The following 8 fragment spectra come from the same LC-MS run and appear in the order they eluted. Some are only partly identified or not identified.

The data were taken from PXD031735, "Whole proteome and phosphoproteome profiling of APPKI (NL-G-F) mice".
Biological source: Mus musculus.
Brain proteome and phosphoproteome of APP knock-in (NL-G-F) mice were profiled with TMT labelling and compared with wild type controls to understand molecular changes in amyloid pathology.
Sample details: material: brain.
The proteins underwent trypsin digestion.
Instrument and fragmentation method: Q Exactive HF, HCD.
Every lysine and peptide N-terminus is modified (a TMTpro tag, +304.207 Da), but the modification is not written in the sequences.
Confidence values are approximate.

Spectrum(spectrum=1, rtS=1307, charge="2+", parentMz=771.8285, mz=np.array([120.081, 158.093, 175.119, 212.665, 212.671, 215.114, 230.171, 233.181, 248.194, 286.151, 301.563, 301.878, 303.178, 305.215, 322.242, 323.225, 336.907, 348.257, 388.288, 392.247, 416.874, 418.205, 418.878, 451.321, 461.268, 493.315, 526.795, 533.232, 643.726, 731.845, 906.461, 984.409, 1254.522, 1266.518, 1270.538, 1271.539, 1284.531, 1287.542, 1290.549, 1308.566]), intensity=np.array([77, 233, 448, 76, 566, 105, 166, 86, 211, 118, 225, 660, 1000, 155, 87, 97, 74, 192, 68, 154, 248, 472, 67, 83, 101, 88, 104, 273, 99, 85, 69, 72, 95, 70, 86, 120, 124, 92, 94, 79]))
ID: SS[Phospho]TSFDDDAGR with an M+1 precursor - 55%; alternatively SST[Phospho]SFDDDAGR with an M+1 precursor - 20%; alternatively SSTS[Phospho]FDDDAGR with an M+1 precursor - 20%
Too few site-determining ions to place the modification firmly.
Protein match: Protein piccolo (Pclo, Q9QYX7)
Assignments under the best match:
175.119,y1 +R
303.178,y3 +AG
418.205,y4 +D
533.232,y5 +D
392.247,b1 +S
158.093,y1-NH3
215.114,y2-NH3
286.151,y3-NH3
461.268,b2-H3PO4
120.081,imm(F)
305.215,tag ion

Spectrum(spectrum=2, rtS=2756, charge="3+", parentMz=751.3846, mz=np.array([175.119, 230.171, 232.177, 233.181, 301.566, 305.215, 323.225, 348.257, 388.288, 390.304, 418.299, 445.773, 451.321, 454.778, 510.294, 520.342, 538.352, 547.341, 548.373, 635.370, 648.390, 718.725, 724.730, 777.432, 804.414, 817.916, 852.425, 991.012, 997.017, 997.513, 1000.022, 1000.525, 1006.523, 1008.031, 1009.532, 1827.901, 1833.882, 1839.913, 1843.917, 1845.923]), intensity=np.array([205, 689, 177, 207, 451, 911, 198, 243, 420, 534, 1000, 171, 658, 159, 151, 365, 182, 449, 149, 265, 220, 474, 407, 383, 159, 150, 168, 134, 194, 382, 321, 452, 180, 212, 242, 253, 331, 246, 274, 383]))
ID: IETQTQEEVRDS[Phospho]K with an M+1 precursor - 55%; alternatively something unlisted - 45%
Assignments:
451.321,y1 +K
418.299,b1 +I
547.341,b2 +E
648.390,b3 +T
520.342,y2-H3PO4
635.370,y3-H3PO4
445.773,y5-H3PO4^2
510.294,y6-H3PO4^2
390.304,a1
305.215,tag ion

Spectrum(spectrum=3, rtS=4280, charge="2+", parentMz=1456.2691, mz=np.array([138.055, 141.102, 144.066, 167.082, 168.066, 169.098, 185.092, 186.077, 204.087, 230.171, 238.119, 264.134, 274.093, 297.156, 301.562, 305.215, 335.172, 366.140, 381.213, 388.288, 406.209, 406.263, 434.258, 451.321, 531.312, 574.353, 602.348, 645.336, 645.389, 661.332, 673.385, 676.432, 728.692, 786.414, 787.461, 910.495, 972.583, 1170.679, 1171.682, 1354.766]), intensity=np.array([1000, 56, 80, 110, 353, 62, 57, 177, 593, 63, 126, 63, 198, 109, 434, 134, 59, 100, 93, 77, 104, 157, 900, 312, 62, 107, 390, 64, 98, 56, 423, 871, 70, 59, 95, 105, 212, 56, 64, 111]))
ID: EPAAPAS[Phospho]PAPSPVPSPTPAQPQK with an M+1 precursor - 80%; alternatively EPAAPASPAPS[Phospho]PVPSPTPAQPQK with an M+1 precursor - 10%
Too few site-determining ions to place the modification firmly.
Protein match: MAP7 domain-containing protein 1 (Map7d1, A2AJI0)
Assignments under the best match:
451.321,y1 +K
676.432,y3 +PQ
972.583,y6 +PAQ
1170.679,y8 +PT
1354.766,y10 +PS
434.258,b1 +E
531.312,b2 +P
602.348,b3 +A
673.385,b4 +A
787.461,y4-NH3
910.495,b7-H3PO4
406.263,a1
574.353,a3
645.389,a4
141.102,int. PA-CO
167.082,int. PS-H2O
169.098,int. PA
185.092,int. PS
297.156,int. PAQ
381.213,int. PSPV
305.215,tag ion
1171.682,y8 iso1

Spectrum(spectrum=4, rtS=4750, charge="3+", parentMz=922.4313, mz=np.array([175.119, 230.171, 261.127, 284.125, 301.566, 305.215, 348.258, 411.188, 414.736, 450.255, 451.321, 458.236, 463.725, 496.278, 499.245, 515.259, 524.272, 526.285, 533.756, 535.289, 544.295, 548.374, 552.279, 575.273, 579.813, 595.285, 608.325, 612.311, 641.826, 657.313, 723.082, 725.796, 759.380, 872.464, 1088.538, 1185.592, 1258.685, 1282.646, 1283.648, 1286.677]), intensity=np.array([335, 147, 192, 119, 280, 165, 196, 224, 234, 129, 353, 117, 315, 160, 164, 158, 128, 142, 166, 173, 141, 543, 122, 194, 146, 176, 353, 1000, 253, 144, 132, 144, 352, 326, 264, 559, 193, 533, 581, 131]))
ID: ARS[Phospho]TGS[Phospho]ASTAGAPPSELFPGPGER with an M+1 precursor - 50%; alternatively ARST[Phospho]GS[Phospho]ASTAGAPPSELFPGPGER with an M+1 precursor - 30%; alternatively ARS[Phospho]T[Phospho]GSASTAGAPPSELFPGPGER with an M+1 precursor - 15%
Too few site-determining ions to place the modification firmly.
Protein match: SRC kinase signaling inhibitor 1 (Srcin1, Q9QWI6)
Assignments under the best match:
175.119,y1 +R
458.236,y4 +PGE
515.259,y5 +G
612.311,y6 +P
759.380,y7 +F
872.464,y8 +L
1088.538,y10 +SE
1185.592,y11 +P
1282.646,y12 +P
641.826,y12^2
595.285,y6-NH3
463.725,b6-H3PO4^2
499.245,b7-H3PO4^2
657.313,b11-H3PO4^2
348.258,a1
284.125,int. PGE
411.188,int. PPSE
524.272,int. PPSEL
305.215,tag ion
1283.648,y12 iso1

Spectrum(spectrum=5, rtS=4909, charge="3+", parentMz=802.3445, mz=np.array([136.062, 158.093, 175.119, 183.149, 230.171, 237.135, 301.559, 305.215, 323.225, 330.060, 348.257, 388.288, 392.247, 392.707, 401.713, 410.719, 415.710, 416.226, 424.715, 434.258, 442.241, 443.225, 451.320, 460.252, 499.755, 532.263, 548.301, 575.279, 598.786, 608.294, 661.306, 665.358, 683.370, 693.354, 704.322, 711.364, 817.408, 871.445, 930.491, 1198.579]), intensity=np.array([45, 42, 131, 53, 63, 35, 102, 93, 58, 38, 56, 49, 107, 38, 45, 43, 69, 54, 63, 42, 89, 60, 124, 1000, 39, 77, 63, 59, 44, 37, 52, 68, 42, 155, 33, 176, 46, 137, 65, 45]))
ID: SSS[Phospho]YHVS[Phospho]M[Oxidation]DLLEDPTSR with an M+1 precursor - 55%; alternatively SS[Phospho]SYHVS[Phospho]M[Oxidation]DLLEDPTSR with an M+1 precursor - 40%
Too few site-determining ions to place the modification firmly.
Protein match: Sodium channel protein type 2 subunit alpha (Scn2a, B1AWN6)
Assignments under the best match:
175.119,y1 +R
460.252,y4 +PTS
575.279,y5 +D
704.322,y6 +E
817.408,y7 +L
930.491,y8 +L
392.247,b1 +S
158.093,y1-NH3
442.241,y4-H2O
443.225,y4-NH3
548.301,b3-H3PO4
711.364,b4-H3PO4
424.715,b5-H3PO4^2
237.135,int. HV
305.215,tag ion

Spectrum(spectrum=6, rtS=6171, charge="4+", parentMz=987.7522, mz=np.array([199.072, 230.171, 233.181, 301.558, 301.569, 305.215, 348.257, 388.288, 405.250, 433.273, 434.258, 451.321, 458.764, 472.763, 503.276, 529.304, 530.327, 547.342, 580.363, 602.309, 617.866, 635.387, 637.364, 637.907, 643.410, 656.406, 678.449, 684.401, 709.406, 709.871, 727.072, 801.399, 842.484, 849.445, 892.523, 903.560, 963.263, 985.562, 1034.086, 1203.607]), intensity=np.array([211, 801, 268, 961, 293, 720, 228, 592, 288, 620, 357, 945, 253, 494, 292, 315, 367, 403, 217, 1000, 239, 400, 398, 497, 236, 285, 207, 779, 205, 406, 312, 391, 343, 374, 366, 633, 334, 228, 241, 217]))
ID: QGFPDRES[Phospho]PVSDLTSTGLYQDKQEEK with an M+1 precursor - 90%
Cleavages seen: 8 of 25 | Protein match: Microtubule-associated protein 1B (Map1b, P14873) | Order not shown by the fragments: G2-F3, P4-D5, E7-D21, K22-Q23
Assignments:
451.321,y1 +K
580.363,y2 +E
709.406,y3 +E
635.387,y5^2 +KQ
433.273,b1 +Q
637.364,b3 +GF
849.445,b5 +PD
503.276,b6^2 +R
1203.607,b8-H3PO4
602.309,b8-H3PO4^2
801.399,b12-H3PO4^2
305.215,tag ion

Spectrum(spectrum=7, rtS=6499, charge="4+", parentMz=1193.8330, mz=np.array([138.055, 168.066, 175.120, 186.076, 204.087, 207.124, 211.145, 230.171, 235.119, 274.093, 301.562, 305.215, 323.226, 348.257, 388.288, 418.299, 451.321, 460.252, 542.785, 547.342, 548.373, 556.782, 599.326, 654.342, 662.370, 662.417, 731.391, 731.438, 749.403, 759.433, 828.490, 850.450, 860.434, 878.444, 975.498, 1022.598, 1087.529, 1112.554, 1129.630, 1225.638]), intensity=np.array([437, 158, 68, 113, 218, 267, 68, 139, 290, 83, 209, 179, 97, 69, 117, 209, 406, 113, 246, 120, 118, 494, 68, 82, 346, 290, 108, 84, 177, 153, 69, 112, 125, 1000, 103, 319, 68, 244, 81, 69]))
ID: IEDSEPHIPLIDDTDAEDDAPTKRNSS[Phospho]PPPS[Phospho]PNK with an M+2 precursor - 50%; alternatively IEDSEPHIPLIDDT[Phospho]DAEDDAPTKRNSSPPPS[Phospho]PNK with an M+2 precursor - 15%; alternatively IEDSEPHIPLIDDTDAEDDAPTKRNS[Phospho]SPPPS[Phospho]PNK with an M+2 precursor - 10%; alternatively IEDSEPHIPLIDDTDAEDDAPT[Phospho]KRNSSPPPS[Phospho]PNK with an M+2 precursor - 10%; alternatively something unlisted - 15%
Too few site-determining ions to place the modification firmly.
Protein match: Plasma membrane calcium-transporting ATPase 1 (Atp2b1, G5E829)
Assignments under the best match:
451.321,y1 +K
662.417,y3 +PN
418.299,b1 +I
547.342,b2 +E
662.370,b3 +D
749.403,b4 +S
878.444,b5 +E
975.498,b6 +P
1112.554,b7 +H
556.782,b7^2
1225.638,b8 +I
731.438,y4-H3PO4
828.490,y5-H3PO4
1022.598,y7-H3PO4
731.391,b4-H2O
860.434,b5-H2O
850.450,a5
207.124,int. PH-CO
211.145,int. IP
235.119,int. PH
305.215,tag ion

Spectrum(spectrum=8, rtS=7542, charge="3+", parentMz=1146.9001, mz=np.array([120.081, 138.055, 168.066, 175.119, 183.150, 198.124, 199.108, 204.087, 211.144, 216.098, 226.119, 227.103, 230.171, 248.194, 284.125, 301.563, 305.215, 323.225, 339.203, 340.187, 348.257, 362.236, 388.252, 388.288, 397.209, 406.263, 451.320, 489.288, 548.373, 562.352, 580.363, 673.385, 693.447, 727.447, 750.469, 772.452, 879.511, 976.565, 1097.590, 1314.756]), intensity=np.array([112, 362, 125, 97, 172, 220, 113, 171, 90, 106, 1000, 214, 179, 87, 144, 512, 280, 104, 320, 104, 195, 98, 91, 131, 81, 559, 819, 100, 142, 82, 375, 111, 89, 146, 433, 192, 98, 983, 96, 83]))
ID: TPTS[Phospho]VNQT[Phospho]PIETNEFPQLPEGLEK with an M+1 precursor - 50%; alternatively TPT[Phospho]SVNQT[Phospho]PIETNEFPQLPEGLEK with an M+1 precursor - 25%; alternatively TPTSVNQT[Phospho]PIET[Phospho]NEFPQLPEGLEK with an M+1 precursor - 5%; alternatively something unlisted - 20%
Too few site-determining ions to place the modification firmly.
Assignments under the best match:
451.320,y1 +K
580.363,y2 +E
693.447,y3 +L
750.469,y4 +G
879.511,y5 +E
976.565,y6 +P
1314.756,y9 +PQL
406.263,b1 +T
562.352,y2-H2O
673.385,b4-H3PO4
772.452,b5-H3PO4
183.150,int. PI-CO
198.124,int. PQ-CO
199.108,int. PT
211.144,int. PI
216.098,int. TN
226.119,int. PQ
227.103,int. PE
284.125,int. PEG
339.203,int. PQL
340.187,int. PIE
397.209,int. LPEG
120.081,imm(F)
305.215,tag ion